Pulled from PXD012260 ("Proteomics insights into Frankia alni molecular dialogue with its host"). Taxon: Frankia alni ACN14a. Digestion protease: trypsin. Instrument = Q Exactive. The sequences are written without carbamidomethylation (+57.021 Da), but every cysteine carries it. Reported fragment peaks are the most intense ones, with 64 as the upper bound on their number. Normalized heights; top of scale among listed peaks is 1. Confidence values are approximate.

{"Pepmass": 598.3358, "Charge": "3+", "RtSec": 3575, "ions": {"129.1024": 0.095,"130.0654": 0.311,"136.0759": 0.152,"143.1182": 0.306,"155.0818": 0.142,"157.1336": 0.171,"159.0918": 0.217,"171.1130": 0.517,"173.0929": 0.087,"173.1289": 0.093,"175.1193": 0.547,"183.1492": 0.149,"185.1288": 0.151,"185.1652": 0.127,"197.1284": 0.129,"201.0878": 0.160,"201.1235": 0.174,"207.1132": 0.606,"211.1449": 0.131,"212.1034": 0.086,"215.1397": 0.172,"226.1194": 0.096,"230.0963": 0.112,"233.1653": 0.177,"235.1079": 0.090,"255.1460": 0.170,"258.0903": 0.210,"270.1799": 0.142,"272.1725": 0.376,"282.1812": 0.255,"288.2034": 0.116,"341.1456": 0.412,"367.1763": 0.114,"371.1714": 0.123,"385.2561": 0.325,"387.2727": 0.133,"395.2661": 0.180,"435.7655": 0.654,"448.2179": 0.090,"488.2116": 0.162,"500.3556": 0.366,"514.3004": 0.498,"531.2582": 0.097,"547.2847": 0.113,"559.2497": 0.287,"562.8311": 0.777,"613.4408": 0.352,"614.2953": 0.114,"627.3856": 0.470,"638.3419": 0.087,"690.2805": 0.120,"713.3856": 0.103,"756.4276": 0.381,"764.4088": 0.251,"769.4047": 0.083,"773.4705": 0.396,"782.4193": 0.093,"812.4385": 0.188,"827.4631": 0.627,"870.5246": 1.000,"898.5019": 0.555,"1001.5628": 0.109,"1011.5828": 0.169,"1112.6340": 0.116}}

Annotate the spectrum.
175.1193 y1
272.1725 y2
385.2561 y3
514.3004 y4
627.3856 y5
756.4276 y6
827.4631 y7
898.5019 y8
1011.5828 y9
1112.6340 y10
171.1130 b2
270.1799 b3
782.4193 b8
255.1460 y2-NH3
764.4088 b8-H2O
143.1182 a2
226.1194 int AGP
159.0918 imm W

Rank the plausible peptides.
VAVAGPWTLAAEIELPR
Reliability: 0.99

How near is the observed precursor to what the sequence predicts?
The computed m/z is 598.3367; the error is therefore -1.5 ppm.